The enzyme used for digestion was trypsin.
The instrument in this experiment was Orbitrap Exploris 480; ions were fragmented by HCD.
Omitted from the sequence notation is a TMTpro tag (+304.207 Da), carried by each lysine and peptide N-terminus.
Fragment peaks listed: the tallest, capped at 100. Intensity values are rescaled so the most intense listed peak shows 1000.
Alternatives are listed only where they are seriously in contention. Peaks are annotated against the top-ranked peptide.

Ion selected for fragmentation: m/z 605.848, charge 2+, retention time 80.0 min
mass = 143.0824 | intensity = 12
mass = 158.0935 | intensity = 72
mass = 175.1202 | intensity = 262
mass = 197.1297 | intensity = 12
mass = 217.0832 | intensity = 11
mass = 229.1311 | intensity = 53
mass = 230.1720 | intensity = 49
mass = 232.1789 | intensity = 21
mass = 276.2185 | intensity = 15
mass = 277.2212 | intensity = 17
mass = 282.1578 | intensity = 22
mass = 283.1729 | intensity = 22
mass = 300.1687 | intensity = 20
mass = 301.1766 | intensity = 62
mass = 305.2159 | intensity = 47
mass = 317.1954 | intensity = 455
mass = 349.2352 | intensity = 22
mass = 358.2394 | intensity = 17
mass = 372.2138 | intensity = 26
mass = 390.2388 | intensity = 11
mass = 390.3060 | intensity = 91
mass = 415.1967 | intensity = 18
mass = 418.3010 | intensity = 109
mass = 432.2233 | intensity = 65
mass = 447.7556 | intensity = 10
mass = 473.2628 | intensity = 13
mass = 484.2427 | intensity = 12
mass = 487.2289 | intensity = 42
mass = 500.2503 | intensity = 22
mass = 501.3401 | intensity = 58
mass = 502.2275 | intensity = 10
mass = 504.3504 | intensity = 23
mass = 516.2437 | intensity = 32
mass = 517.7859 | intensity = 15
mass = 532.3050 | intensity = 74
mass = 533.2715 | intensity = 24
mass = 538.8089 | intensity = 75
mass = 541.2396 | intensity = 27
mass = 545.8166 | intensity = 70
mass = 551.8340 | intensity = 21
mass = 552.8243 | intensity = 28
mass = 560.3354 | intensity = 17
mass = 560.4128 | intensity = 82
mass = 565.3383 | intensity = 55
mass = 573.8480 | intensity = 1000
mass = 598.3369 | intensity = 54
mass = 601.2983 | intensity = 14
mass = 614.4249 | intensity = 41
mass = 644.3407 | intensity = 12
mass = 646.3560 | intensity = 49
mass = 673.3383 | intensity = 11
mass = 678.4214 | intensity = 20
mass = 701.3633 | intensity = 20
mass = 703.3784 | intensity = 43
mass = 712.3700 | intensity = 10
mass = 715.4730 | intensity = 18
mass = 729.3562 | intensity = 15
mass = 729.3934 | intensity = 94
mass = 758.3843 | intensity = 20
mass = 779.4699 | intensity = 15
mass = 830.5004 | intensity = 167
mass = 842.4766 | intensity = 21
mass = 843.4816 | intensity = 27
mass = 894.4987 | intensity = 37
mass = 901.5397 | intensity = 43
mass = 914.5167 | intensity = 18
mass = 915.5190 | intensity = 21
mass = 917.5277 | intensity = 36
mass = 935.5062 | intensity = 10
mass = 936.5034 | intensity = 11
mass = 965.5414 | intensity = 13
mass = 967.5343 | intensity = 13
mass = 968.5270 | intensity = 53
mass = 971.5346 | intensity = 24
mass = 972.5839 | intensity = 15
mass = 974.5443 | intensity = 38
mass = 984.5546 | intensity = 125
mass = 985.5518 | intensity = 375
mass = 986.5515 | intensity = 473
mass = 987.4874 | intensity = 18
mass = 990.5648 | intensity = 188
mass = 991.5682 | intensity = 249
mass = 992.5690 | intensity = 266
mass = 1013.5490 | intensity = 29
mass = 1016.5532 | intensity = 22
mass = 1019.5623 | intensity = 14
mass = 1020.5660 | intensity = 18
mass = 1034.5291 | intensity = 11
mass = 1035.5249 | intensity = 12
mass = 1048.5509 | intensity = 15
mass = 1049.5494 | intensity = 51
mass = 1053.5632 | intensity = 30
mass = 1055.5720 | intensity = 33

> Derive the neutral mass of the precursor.
Applying (m/z − 1.00728) × 2 yields 1209.681 Da.

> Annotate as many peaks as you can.
y1 +R: 175.1202
y3 +AA: 317.1954
y4 +D: 432.2233
y5 +T: 533.2715
y6 +I: 646.3560
b1 +L: 418.3010
b2 +M(+15.99): 565.3383
b3 +I: 678.4214
b4 +T: 779.4699
b5 +D: 894.4987
b6 +A: 965.5414
y1-NH3: 158.0935
y2-NH3: 229.1311
y3-NH3: 300.1687
y4-NH3: 415.1967
y5-NH3: 516.2437
y7-CH4SO: 729.3934
b2-CH4SO: 501.3401
b3-CH4SO: 614.4249
b4-CH4SO: 715.4730
b5-CH4SO: 830.5004
b6-CH4SO: 901.5397
a1: 390.3060
parent-CH4SO²⁺: 573.8480
tag ion: 305.2159

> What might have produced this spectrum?
LM(+15.99)ITDAAR (confidence 99%)